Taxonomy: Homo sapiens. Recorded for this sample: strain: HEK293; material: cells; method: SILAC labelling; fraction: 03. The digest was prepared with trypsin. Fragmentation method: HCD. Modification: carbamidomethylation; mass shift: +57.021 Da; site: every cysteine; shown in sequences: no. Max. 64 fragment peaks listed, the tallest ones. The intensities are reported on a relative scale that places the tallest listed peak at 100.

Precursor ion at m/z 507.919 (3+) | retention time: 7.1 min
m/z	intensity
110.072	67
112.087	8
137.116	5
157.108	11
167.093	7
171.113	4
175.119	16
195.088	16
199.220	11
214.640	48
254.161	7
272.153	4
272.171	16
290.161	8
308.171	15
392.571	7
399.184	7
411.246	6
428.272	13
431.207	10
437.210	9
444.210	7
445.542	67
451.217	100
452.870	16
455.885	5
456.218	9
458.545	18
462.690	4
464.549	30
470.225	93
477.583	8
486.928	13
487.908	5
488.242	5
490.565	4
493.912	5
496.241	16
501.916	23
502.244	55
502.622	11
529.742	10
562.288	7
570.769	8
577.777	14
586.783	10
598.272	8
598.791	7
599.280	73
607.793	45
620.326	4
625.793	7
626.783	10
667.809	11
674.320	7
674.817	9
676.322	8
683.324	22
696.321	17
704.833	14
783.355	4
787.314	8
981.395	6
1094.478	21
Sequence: LGHGNRSPCDRPR, probability 99%
Chemical formula: C60H100N26O19S; Calculated mass: 1520.7379 Da; Share of listed intensity explained: 68%; Source protein: E3 ubiquitin-protein ligase HERC2 (HERC2, O95714); Position in protein: 4071-4083
Fragment ions:
110.072	67	Imm-H
112.087	8	Imm-R-NH3
137.116	5	?
157.108	11	y1-H2O
167.093	7	GH-CO internal
171.113	4	b2
175.119	16	y1
195.088	16	GH internal
199.220	11	?
214.640	48	y3++
254.161	7	y2-H2O
272.153	4	y4++
272.171	16	y2
290.161	8	b3-H2O
308.171	15	b3
392.571	7	?
399.184	7	?
411.246	6	y3-NH3
428.272	13	y3
431.207	10	?
437.210	9	?
444.210	7	y7++
445.542	67	?
451.217	100	y11+++
452.870	16	?
455.885	5	?
456.218	9	?
458.545	18	?
462.690	4	?
464.549	30	?
470.225	93	y12+++
477.583	8	?
486.928	13	?
487.908	5	?
488.242	5	?
490.565	4	?
493.912	5	?
496.241	16	?
501.916	23	p-H2O+++
502.244	55	p-NH3+++
502.622	11	?
529.742	10	?
562.288	7	?
570.769	8	y9-NH3++
577.777	14	?
586.783	10	?
598.272	8	?
598.791	7	y10-H2O++
599.280	73	y10-NH3++
607.793	45	y10++
620.326	4	?
625.793	7	b11++
626.783	10	?
667.809	11	y11-NH3++
674.320	7	b12++
674.817	9	b12++ 13C
676.322	8	y11++
683.324	22	?
696.321	17	y12-NH3++
704.833	14	y12++
783.355	4	y6-NH3
787.314	8	?
981.395	6	?
1094.478	21	b10